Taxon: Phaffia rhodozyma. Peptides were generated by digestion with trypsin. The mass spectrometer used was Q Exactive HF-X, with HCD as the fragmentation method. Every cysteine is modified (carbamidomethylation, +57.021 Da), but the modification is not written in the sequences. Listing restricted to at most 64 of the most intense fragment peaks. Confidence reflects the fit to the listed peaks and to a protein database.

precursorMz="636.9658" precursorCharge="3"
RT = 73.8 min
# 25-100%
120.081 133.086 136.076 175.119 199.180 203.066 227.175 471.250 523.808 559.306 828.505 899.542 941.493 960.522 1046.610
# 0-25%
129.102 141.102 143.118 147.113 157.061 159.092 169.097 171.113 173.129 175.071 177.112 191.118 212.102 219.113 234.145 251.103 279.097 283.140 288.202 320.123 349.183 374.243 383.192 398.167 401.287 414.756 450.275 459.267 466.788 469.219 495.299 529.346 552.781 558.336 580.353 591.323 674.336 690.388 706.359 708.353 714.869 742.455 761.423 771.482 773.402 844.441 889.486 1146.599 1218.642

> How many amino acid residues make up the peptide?
Residues: 16.

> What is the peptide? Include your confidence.
SDYDPNAWAQAVK[GG]SSR 0.99

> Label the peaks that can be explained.
y1 175.119, y3 349.183, y4 591.323, y5 690.388, y6 761.423, y7 889.486, y8 960.522, y9 1146.599, y12++ 714.869, b2 203.066, y12-NH3++ 706.359, a2 175.071, PNA internal 283.140, DPNA internal 398.167, PNAW internal 469.219, Imm-Y 136.076, Imm-W 159.092

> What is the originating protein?
Zn(2)-C6 fungal-type DNA-binding domain (A0A0F7SNE2), residues 2126 to 2141.

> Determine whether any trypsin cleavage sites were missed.
None present.